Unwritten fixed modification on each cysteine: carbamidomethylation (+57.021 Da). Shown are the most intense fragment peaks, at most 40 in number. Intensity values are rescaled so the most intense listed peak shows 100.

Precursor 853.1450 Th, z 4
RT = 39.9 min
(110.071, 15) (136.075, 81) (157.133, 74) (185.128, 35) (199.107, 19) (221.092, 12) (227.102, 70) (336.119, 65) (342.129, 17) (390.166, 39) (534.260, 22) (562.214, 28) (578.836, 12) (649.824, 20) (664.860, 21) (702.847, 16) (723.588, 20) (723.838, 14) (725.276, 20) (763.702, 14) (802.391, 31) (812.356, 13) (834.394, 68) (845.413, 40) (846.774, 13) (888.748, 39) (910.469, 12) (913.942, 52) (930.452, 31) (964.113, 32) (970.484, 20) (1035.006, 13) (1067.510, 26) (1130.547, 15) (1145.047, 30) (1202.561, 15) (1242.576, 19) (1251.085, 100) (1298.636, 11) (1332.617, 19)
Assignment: AIYGDPEYPDGYEIHGIDISHHQGNVNWGR
Reliability: 90%
Mods: none | Chemical formula: C152H213N43O48 | Calculated monoisotopic mass: 3408.5548 Da | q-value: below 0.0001 | Precursor neutral mass: 3408.551 Da | Order not shown by the fragments: A1-I2, Y3-D5, P6-E7, G11-Y12, G16-D18, I19-H21, G24-R30
Identified fragments: y22^2 1251.09 | immonium Y 136.08 | a2 157.13 | internal PE 227.10 | y22^3 834.39 | internal YGD 336.12 | y16^2 913.94 | y15^2 845.41 | y23^3 888.75 | internal PEY 390.17 | b2 185.13 | y25^3 964.11 | y8 930.45 | y7 802.39 | y20^2 1145.05 | internal PDGYE 562.21 | y9 1067.51 | y9^2 534.26 | y17^2 970.48 | internal PE-CO 199.11 | y22-NH3^2 1242.58 | y23^2 1332.62 | internal DPE 342.13 | y12^2 702.85 | immonium H 110.07 | y21^2 1202.56 | y20^3 763.70 | y18^2 1035.01 | internal YG 221.09

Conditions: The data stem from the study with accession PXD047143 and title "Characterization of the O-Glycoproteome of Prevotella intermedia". Organism(s): Prevotella intermedia ATCC 25611 = DSM 20706. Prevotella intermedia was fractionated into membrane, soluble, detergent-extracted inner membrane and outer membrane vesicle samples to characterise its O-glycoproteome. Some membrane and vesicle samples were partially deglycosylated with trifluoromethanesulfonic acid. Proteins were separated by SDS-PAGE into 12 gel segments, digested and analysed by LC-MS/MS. Sample conditions: strain: ATCC 25611. The peptides result from digestion with trypsin. Analysis was carried out on Orbitrap Fusion Lumos.